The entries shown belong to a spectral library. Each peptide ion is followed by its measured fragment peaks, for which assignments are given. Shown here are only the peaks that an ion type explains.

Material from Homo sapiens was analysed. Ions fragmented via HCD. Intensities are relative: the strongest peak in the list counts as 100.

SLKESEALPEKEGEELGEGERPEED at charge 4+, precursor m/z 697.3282
(102.055,32%) = imm. E
(134.045,29%) = y(1)
(159.076,14%) = internal EG-CO
(173.128,24%) = a(2)
(187.071,31%) = internal EG
(199.107,15%) = internal PE-CO
(201.123,14%) = b(2)
(217.081,9%) = internal ES
(227.102,25%) = internal PE
(245.076,26%) = y(2)-H2O
(288.119,7%) = internal SEA
(343.171,9%) = internal GER
(355.197,12%) = internal PEK
(458.263,14%) = b(4)
(484.241,10%) = internal PEKE
(489.182,19%) = y(4)
(645.282,21%) = y(5)
(670.306,19%) = internal PEKEGE
(674.337,12%) = b(6)
(727.359,14%) = b(7)-H2O
(745.373,50%) = b(7)
(756.320,7%) = y(6)-H2O
(774.324,14%) = y(6)
(828.899,13%) = b(15)(2+)
(831.346,100%) = y(7)
(840.450,10%) = b(8)-H2O
(858.457,32%) = b(8)
(960.390,24%) = y(8)
(964.923,15%) = y(17)(2+)
(999.398,10%) = y(9)-H2O
(1017.410,73%) = y(9)
(1130.496,8%) = y(10)
Reliability: high, 99%

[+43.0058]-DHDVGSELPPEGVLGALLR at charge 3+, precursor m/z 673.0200
(175.118,12%) = y(1)
(195.113,3%) = internal PP
(199.107,2%) = internal PE-CO
(227.101,3%) = internal PE
(243.133,4%) = internal EL
(253.091,3%) = internal HD
(284.125,3%) = internal PEG
(324.153,4%) = internal PPE
(381.175,8%) = internal PPEG
(411.123,22%) = b(3)
(480.242,3%) = internal PPEGV
(482.198,2%) = a(4)
(510.192,18%) = b(4)
(512.808,17%) = y(10)(2+)
(529.342,26%) = y(5)
(561.335,100%) = y(11)(2+)
(567.211,10%) = b(5)
(636.232,9%) = b(6)-H2O
(642.427,21%) = y(6)
(654.246,3%) = b(6)
(741.496,3%) = y(7)
(765.278,15%) = b(7)-H2O
(783.287,37%) = b(7)
(798.512,15%) = y(8)
(878.356,2%) = b(8)-H2O
(896.370,19%) = b(8)
(927.557,9%) = y(9)
(1024.613,38%) = y(10)
(1121.672,11%) = y(11)
Reliability: high, 99%

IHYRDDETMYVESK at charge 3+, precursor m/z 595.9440
(110.072,26%) = imm. H
(129.103,49%) = y(1)-H2O
(130.086,17%) = y(1)-NH3
(136.076,40%) = imm. Y
(147.113,39%) = y(1)
(216.135,19%) = y(2)-H2O
(223.156,9%) = a(2)
(234.146,55%) = y(2)
(251.151,38%) = b(2)
(345.177,20%) = y(3)-H2O
(363.188,7%) = y(3)
(400.687,8%) = b(6)(2+)
(462.255,17%) = y(4)
(465.207,8%) = b(7)(2+)
(558.249,69%) = y(13)(3+)
(581.254,8%) = b(9)(2+)
(625.320,21%) = y(5)
(662.783,22%) = b(10)(2+)
(712.316,8%) = b(11)(2+)
(768.340,100%) = y(12)(2+)
(836.867,11%) = y(13)(2+)
(857.407,9%) = y(7)
(1161.501,9%) = b(9)
Reliability: high, 99%

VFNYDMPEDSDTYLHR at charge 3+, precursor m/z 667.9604
(120.081,71%) = imm. F
(136.076,26%) = imm. Y
(175.119,32%) = y(1)
(199.108,18%) = internal PE-CO
(219.149,91%) = a(2)
(227.102,18%) = internal PE
(247.144,32%) = b(2)
(250.118,36%) = internal NY-CO
(251.102,7%) = internal YD-CO
(262.118,24%) = internal FN
(278.113,47%) = internal NY
(279.098,19%) = internal YD
(312.178,22%) = y(2)
(342.130,20%) = internal PED
(361.186,14%) = b(3)
(393.140,45%) = internal NYD
(425.262,22%) = y(3)
(540.211,8%) = internal FNYD
(544.190,17%) = internal PEDSD
(568.257,7%) = y(9)(2+)
(588.325,18%) = y(4)
(616.781,55%) = y(10)(2+)
(689.372,33%) = y(5)
(804.399,12%) = y(6)
(891.433,35%) = y(7)
(1006.460,39%) = y(8)
(1135.502,26%) = y(9)
(1232.553,100%) = y(10)
(1478.624,14%) = y(12)
Reliability: high, 99%